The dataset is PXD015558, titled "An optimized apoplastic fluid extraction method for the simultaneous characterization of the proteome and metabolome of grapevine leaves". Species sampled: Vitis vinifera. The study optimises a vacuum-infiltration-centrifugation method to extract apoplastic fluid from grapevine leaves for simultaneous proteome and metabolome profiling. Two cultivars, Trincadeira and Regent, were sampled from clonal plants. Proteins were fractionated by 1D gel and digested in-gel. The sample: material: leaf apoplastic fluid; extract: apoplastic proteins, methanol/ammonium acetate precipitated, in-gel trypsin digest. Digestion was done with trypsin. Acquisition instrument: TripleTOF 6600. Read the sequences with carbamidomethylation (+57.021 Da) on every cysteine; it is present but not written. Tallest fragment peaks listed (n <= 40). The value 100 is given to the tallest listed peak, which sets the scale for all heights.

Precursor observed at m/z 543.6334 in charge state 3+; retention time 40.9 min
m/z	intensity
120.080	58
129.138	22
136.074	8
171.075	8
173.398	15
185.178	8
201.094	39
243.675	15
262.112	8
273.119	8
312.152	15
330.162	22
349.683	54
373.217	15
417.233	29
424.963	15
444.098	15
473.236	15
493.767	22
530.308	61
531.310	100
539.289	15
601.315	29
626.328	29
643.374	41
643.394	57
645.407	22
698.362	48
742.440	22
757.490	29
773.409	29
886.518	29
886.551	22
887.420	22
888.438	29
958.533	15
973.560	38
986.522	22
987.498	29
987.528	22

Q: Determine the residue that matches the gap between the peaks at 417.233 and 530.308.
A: The gap equals 113.075 and corresponds to leucine or isoleucine (L/I), which has a residue mass of 113.084.

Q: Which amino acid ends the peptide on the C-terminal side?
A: Arginine (R)

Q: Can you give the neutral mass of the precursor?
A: 1627.878 Da = 3 × (m/z − 1.00728).

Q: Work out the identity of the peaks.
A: 417.233 [y4]; 530.308 [y5]; 643.394 [y6]; 742.440 [y7]; 539.289 [b5]; 626.328 [b6]; 773.409 [b7]; 887.420 [b8]; 986.522 [b9]; 493.767 [b9 2+]; 120.080 [Imm-F]; 987.528 [b9 iso1]

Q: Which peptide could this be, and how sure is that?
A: RPLGDSFNVILANGR [99%]

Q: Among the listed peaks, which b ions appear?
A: b5, b6, b7, b8 and b9.

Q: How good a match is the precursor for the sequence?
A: m/z (calc) = 543.6338; error = -0.7 ppm.

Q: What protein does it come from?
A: Pectinesterase (VIT_11s0016g00330, F6HGZ4), residues 387 to 401 (not unique: other genes encoding it, 3).